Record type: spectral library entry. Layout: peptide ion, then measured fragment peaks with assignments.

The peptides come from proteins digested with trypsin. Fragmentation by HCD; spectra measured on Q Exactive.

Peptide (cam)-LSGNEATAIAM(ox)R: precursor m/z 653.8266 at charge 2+
143.118 <999> a1; 213.123 <152>;
985.507 <143> y10-CH4SO; 1072.539 <130> y11-CH4SO;
258.145 <101> b2; 1136.538 <99> y11;
1049.505 <95> y10; 230.150 <90> a2;
98.097 <86>; 749.398 <80> y7;
685.399 <73> y7-CH4SO; 678.361 <70> y6;
614.363 <63> y6-CH4SO; 393.192 <57> y3;
185.129 <47> internal AI; 175.119 <46> y1;
240.134 <42> b2-H2O; 577.313 <41> y5;
513.315 <35> y5-CH4SO; 814.441 <34> y8-CH4SO;
212.139 <33>; 878.440 <33> y8;
506.276 <32> y4; 329.194 <32> y3-CH4SO;
558.252 <30> b5; 928.485 <30> y9-CH4SO;
297.156 <26> b3-H2O; 429.210 <23> b4;
1055.518 <23>; 442.278 <21> y4-CH4SO;
1119.522 <21>; 384.188 <19>;
129.102 <19>; 992.484 <19> y9;
223.108 <18>; 513.231 <16>;
908.438 <15>; 1118.527 <14> y11-H2O;
244.093 <14> internal NE; 172.072 <14> internal GN;
301.115 <13> internal GNE; 968.481 <13>;
322.154 <13> y2; 1032.482 <13> y10-NH3;
129.066 <12>; 167.118 <12>;
860.432 <12> y8-H2O; 1054.529 <12>;
1083.521 <11>; 1147.516 <11>;
1082.524 <11>; 315.130 <10> internal NEA;
110.072 <10>
Probability correct: 85%

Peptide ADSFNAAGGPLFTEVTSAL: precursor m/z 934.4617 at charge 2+
606.252 <999> b6; 203.139 <901> y2;
231.098 <715> internal TE; 159.076 <698> a2;
589.225 <689> b6-NH3; 274.103 <631> b3;
242.114 <599> internal TSA-H2O; 132.102 <582> y1;
677.289 <562> b7; 171.077 <542> internal TS-H2O;
1095.535 <542>; 1001.470 <455> b11;
535.215 <444> b5; 791.333 <421> b9;
660.261 <419> b7-NH3; 256.093 <363> b3-H2O;
207.113 <360> internal SF-CO; 375.167 <358>;
131.082 <354>; 588.243 <354> b6-H2O;
518.190 <353> b5-NH3; 330.167 <348> internal TEV;
227.103 <347>; 349.151 <343> internal SFN;
1148.544 <341> b12; 1378.628 <341> b14;
403.162 <336> b4-H2O; 360.157 <321> internal FTE-H2O;
186.088 <314> internal NA; 616.293 <305>;
684.340 <301>; 456.189 <288>;
543.292 <286>; 201.124 <285> internal VT;
231.113 <283> internal FT-H2O; 290.172 <280> y3;
1231.575 <279> b13-H2O; 245.077 <278>;
1057.552 <278>; 260.125 <276> internal TSA;
543.223 <275>; 420.189 <273> internal SFNA;
235.108 <265> internal SF; 472.256 <259>;
571.217 <257>; 359.172 <256>;
734.312 <255> b8; 588.303 <253> internal PLFTE;
187.072 <246> b2; 801.415 <244>;
183.113 <243> internal VT-H2O; 213.088 <240> internal TE-H2O;
262.119 <231> internal FN; 902.465 <226>;
187.145 <222>; 325.187 <222> internal GGPL;
984.450 <217> b11-NH3; 1361.620 <217> b14-H2O 13C;
561.231 <217>; 702.346 <216>;
1131.516 <215> b12-NH3; 257.125 <213> internal NAA;
211.144 <211> internal PL; 755.376 <209>;
136.076 <207>; 189.087 <207> internal TS;
1360.623 <206> b14-H2O; 474.200 <202>;
783.404 <201>; 1130.528 <198> b12-H2O;
249.124 <191> internal FT; 626.328 <189>;
687.372 <184> internal PLFTEV; 341.182 <179>;
774.311 <174> b9-NH3; 443.189 <160>;
431.212 <148> internal TEVT; 252.135 <129>;
680.812 <128>; 340.188 <126>;
217.134 <124>; 312.156 <122> internal TEV-H2O;
212.103 <118> internal GGP; 1090.569 <116>;
358.213 <115> internal PLF; 391.219 <115> y4;
773.319 <114> b9-H2O; 245.129 <113>;
854.434 <113>; 229.118 <112> internal EV;
413.204 <112>; 659.280 <111> b7-H2O;
773.383 <109>; 333.156 <108> internal FNA;
455.263 <107>; 657.332 <105>;
571.273 <105>; 378.166 <105> internal FTE;
555.293 <104>; 215.139 <104>
Probability correct: 99%

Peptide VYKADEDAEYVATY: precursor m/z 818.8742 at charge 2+
136.076 <999> Y immonium; 283.129 <695> y2;
1021.448 <546> b9; 182.081 <532> y1;
1184.512 <411> b10; 173.092 <340> internal AT;
129.102 <281>; 235.144 <225> a2;
336.155 <212> y3-H2O; 263.139 <157> b2;
265.118 <153> y2-H2O; 145.097 <148> internal AT-CO;
922.379 <144>; 165.055 <114>;
293.113 <113> internal EY; 1283.580 <101> b11;
759.315 <97>; 511.228 <87> b9++;
821.368 <84> b7; 892.406 <82> b8;
462.271 <79> b4; 237.123 <79>;
592.759 <74> b10++; 435.224 <73> y4-H2O;
171.113 <68> internal VA; 354.166 <65> y3;
1354.617 <65> b12; 292.166 <64> internal YK;
1003.436 <64> b9-H2O; 577.299 <62> b5;
316.114 <61> internal ADE; 706.342 <61> b6;
272.160 <61> internal VAT; 1085.443 <56>;
1092.485 <56>; 1255.556 <54>;
631.222 <54>; 794.282 <52>;
1156.515 <49> a10; 578.763 <48>;
1166.503 <47> b10-H2O; 143.118 <44> internal VA-CO;
119.049 <44>; 630.273 <42>;
187.071 <39> internal AD; 431.140 <38> internal ADED;
334.176 <38> internal YVA; 1124.597 <38>;
201.087 <36> internal AE; 893.350 <36>;
723.246 <34>; 364.150 <34> internal AEY;
120.081 <32>; 254.150 <32> internal VAT-H2O;
993.454 <32> a9; 904.367 <31>;
1023.550 <31>; 315.166 <31> internal KAD;
479.177 <30> internal DAEY; 560.184 <30>;
578.246 <29>; 678.800 <28> y12-H2O++;
247.108 <27>; 876.479 <27>;
1195.639 <27>; 559.236 <27>;
874.393 <26> b8-H2O; 392.181 <25> internal EYV;
1265.567 <25> b11-H2O; 391.235 <25> b3;
245.077 <24> internal DE; 497.232 <24>;
444.210 <23> internal KADE; 127.087 <23>;
688.328 <23> b6-H2O; 741.304 <22>;
793.338 <22>; 129.066 <22>;
570.254 <22>; 155.082 <22> internal AT-H2O;
894.378 <21>; 598.286 <21> y5-H2O;
927.445 <21>; 722.299 <21>;
569.757 <21>; 463.219 <20> internal AEYV;
446.707 <20> b8++; 822.305 <20>;
628.298 <19>; 502.179 <19>;
822.383 <19>; 155.118 <18>;
444.260 <18> b4-H2O; 417.214 <18>;
298.104 <18> internal ADE-H2O; 803.358 <18> b7-H2O;
360.103 <18> internal DED; 247.144 <17>;
950.393 <17>; 228.134 <17>
Probability correct: 99%